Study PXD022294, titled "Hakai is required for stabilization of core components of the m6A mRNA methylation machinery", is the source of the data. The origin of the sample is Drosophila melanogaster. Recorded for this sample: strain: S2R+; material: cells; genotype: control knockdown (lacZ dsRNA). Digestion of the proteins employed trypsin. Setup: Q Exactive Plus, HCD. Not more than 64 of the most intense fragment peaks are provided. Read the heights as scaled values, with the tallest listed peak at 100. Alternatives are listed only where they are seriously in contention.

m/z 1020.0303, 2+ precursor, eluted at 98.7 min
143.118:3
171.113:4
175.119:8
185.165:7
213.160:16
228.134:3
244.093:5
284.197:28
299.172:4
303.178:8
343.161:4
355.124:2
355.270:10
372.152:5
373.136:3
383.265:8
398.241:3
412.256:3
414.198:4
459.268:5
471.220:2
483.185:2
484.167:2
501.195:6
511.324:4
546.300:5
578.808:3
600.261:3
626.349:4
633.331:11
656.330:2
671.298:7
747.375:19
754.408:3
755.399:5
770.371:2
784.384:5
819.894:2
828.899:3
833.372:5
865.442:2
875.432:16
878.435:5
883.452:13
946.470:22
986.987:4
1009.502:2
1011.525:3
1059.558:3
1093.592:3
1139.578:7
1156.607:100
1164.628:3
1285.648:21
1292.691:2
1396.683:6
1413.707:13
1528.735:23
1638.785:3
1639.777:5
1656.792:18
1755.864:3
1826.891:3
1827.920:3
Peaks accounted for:
mz,ion
175.119,y1
303.178,y2
459.268,y4
546.300,y5
633.331,y6
747.375,y7
875.432,y8
946.470,y9
1059.558,y10
1156.607,y11
578.808,y11^2
1285.648,y12
1413.707,y13
1528.735,y14
1656.792,y15
828.899,y15^2
1755.864,y16
878.435,y16^2
1826.891,y17
213.160,b2
284.197,b3
383.265,b4
511.324,b5
626.349,b6
754.408,b7
883.452,b8
1093.592,b10
1164.628,b11
1292.691,b12
1139.578,y11-17
1396.683,y13-17
1638.785,y15-18
1639.777,y15-17
819.894,y15-18^2
865.442,b8-18
185.165,a2
355.270,a4
1011.525,parent-17^2
143.118,int VA-28
171.113,int VA
228.134,int VQ
244.093,int QD
299.172,int AVQ
343.161,int VQD
355.124,int DQE-18
372.152,int QDQ
373.136,int DQE
398.241,int VAVQ
414.198,int AVQD
471.220,int VQDQ
501.195,int QDQE
Match: IVAVQDQEPLAQNSSGVQR
Estimated confidence: high
Other possibilities: none close
PTMs: none
Elemental formula: C85H143N27O31
Matched intensity: 91%
Bonds covered: 16 of 18
Protein match: Uncharacterized protein, isoform G (Dmel\CG12065, A0A6H2EDG9)
Species: Drosophila melanogaster
Measured neutral mass: 2038.046 Da
Order taken from the database: I1-V2, G16-V17